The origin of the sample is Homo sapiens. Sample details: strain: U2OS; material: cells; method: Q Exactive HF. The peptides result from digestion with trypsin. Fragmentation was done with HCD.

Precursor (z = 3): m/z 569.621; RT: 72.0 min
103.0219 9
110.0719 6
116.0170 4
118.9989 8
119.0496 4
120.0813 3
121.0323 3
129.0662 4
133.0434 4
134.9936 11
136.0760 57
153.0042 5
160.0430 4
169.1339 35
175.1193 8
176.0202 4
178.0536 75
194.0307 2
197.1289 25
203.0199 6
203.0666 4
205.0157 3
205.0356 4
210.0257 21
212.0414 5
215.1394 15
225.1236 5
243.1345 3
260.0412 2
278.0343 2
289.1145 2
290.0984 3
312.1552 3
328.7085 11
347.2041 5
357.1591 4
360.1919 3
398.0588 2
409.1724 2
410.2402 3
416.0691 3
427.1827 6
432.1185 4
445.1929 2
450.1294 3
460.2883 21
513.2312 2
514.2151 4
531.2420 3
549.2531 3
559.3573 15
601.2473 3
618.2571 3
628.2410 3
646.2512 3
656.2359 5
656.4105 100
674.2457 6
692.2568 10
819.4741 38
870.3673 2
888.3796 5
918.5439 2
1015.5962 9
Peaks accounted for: 175.1193 (y1) | 347.2041 (y3) | 460.2883 (y4) | 559.3573 (y5) | 656.4105 (y6) | 328.7085 (y6(2+)) | 819.4741 (y7) | 410.2402 (y7(2+)) | 918.5439 (y8) | 1015.5962 (y9) | 243.1345 (b2) | 445.1929 (b4) | 692.2568 (b6) | 888.3796 (b8) | 225.1236 (b2-H2O) | 312.1552 (b3-H2O) | 427.1827 (b4-H2O) | 514.2151 (b5-H2O) | 674.2457 (b6-H2O) | 870.3673 (b8-H2O) | 215.1394 (a2) | 169.1339 (internal PV-CO) | 197.1289 (internal PV) | 203.0666 (internal SD) | 290.0984 (internal SDS) | 357.1591 (internal C[Carbamidomethyl]PV) | 360.1919 (internal PVY) | 450.1294 (internal SDSC[Carbamidomethyl]) | 133.0434 (immonium C(cam)) | 136.0760 (immonium Y)
ID: EISDSC[Carbamidomethyl]PVYPVITAR
Certainty: almost certain, 99%
PTMs: carbamidomethylation on C6; Monoisotopic mass: 1705.8345 Da; Explained intensity: 65%; From protein: Zinc finger protein 106 (ZNF106, Q9H2Y7); Protein positions: 1233-1247; Species: Homo sapiens; Neutral mass: 1705.841 Da